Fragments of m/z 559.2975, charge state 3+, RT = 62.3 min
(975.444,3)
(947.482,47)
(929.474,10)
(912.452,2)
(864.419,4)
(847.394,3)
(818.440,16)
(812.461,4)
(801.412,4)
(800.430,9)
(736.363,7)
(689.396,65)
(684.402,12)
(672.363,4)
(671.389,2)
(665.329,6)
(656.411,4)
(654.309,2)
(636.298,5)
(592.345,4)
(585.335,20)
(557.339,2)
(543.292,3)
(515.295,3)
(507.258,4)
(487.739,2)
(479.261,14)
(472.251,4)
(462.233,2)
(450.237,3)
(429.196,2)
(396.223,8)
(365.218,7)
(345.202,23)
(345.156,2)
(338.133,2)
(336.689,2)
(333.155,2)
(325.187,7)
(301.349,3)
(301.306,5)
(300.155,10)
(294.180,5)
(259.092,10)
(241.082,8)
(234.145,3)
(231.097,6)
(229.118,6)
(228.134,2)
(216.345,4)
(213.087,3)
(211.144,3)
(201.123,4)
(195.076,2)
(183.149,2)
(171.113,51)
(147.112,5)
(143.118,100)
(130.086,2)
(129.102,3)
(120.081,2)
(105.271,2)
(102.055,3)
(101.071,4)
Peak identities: y1 at 147.11; y2 at 234.15; y4 at 450.24; y6 at 665.33; y7 at 736.36; y8 at 864.42; b4 at 472.25; b5 at 585.34; b6 at 684.40; b7 at 812.46; y1-18 at 129.10; y1-17 at 130.09; y8-17 at 847.39; y9-18^2 at 487.74; a5 at 557.34; a6 at 656.41; imm. Q at 101.07
Putative peptide: SRDLLVQQASQCLSK
Match probability: 0.90
Modified residues: none
Molecular formula: C69H122N22O24S
Backbone bonds with an ion: 9 of 14
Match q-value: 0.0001
Protein match: Heterogeneous nuclear ribonucleoprotein U-like protein 2 (Hnrnpul2, Q00PI9)
Neutral mass: 1674.871 Da

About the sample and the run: Taxon: Mus musculus. Sample details: strain: C57BL/10J; extract: SDS lysate, MED FASP LysC and trypsin digest. Digestion of the proteins employed trypsin. Acquired on Q Exactive HF with HCD.